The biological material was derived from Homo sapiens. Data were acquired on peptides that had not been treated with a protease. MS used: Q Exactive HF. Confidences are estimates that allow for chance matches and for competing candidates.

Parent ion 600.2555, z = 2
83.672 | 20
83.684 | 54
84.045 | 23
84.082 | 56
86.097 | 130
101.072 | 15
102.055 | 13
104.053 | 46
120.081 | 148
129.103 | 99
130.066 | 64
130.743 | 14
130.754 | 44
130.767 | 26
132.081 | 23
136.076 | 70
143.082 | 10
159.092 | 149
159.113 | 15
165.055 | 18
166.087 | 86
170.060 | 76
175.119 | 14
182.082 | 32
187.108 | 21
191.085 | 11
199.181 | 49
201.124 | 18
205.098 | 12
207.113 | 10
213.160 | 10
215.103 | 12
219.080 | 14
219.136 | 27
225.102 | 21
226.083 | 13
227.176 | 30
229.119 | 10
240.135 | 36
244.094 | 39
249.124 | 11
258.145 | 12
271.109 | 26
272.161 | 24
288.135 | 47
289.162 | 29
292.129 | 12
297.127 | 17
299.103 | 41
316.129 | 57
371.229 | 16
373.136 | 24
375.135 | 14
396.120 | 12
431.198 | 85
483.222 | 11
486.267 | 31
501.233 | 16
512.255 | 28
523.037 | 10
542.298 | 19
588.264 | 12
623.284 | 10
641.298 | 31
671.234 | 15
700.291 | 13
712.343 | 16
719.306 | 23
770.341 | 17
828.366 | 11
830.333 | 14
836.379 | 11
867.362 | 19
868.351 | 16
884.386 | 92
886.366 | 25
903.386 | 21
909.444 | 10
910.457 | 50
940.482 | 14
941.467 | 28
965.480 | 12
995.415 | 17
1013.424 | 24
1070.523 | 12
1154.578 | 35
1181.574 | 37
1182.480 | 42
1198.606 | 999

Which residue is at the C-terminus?
It is phenylalanine (F).

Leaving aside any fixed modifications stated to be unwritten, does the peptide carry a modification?
Modifications to report: none.

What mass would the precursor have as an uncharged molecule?
The m/z less the proton mass (1.00728), all multiplied by 2, is 1198.496 Da.

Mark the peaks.
- 84.045: imm. E-H2O
- 84.082: imm. K-NH3
- 102.055: imm. E
- 104.053: imm. M
- 120.081: imm. F
- 159.092: imm. W
- 166.087: y1
- 288.135: a2
- 297.127: y2
- 316.129: b2
- 373.136: ENE internal
- 501.233: NEEK internal
- 512.255: y4
- 623.284: y5-H2O
- 641.298: y5
- 671.234: b5-NH3
- 770.341: y6
- 867.362: y7-NH3
- 884.386: y7
- 886.366: b7-NH3
- 903.386: b7
- 995.415: y8-H2O
- 1013.424: y8

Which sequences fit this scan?
  WENEEKSMF	near certain, 99%

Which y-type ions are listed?
y1, y2, y4, y5, y6, y7 and y8.